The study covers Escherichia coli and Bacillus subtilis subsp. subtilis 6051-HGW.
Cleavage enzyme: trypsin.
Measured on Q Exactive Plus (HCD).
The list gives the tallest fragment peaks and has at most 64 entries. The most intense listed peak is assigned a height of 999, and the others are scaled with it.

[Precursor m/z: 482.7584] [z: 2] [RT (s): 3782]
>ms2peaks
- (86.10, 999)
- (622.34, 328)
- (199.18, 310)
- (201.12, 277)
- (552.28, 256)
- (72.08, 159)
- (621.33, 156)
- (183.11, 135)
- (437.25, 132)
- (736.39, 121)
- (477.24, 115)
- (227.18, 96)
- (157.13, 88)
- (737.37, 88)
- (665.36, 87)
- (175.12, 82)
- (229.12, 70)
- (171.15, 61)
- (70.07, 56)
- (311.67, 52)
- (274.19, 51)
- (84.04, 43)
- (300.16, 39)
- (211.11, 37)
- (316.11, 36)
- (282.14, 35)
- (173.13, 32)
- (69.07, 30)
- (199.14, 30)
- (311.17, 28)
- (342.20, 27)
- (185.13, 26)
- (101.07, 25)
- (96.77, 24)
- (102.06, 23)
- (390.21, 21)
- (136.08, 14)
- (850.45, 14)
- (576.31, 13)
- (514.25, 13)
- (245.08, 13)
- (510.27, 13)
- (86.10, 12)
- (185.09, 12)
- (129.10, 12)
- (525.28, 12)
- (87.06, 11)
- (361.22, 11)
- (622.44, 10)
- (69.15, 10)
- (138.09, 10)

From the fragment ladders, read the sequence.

The precursor sits at m/z 482.7584 with charge 2+, so the neutral mass is 963.502 Da.

y ions: C-terminus first, starting mass water plus a proton (19.018):
y1 175.12: +156.10 = R
y2 274.19: +99.07 = V
y3 437.25: +163.06 = Y
y4 552.28: +115.03 = D
y5 665.36: +113.08 = L/I
y6 736.39: +71.03 = A
From the last y ion to the whole peptide (MH+): 228.12 = a mass that would fit D + L/I, or E + V

The b-ion series, read from the N-terminus, with a start of 1.007 (one proton):
b2 229.12: +228.11 = a mass that would fit D + L/I, or E + V, or M + P
b3 300.16: +71.04 = A

These singly charged ions give only part of the sequence: [228.11]ALDYVR. L stands for leucine or isoleucine, which have the same mass.

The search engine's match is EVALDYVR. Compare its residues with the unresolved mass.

- EV: calculated 228.111, observed 228.11
Peptide mass: 963.503 Da (calculated).

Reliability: 0.99
Peak identities: y1 at 175.12, y2 at 274.19, y3 at 437.25, y4 at 552.28, y5 at 665.36, y6 at 736.39, b2 at 229.12, b3 at 300.16, b2-H2O at 211.11, b3-H2O at 282.14, a1 at 102.06, a2 at 201.12, internal-AL-CO at 157.13, internal-AL at 185.13, Imm-V at 72.08, Imm-E-H2O at 84.04, Imm-L/I at 86.10, Imm-Y at 136.08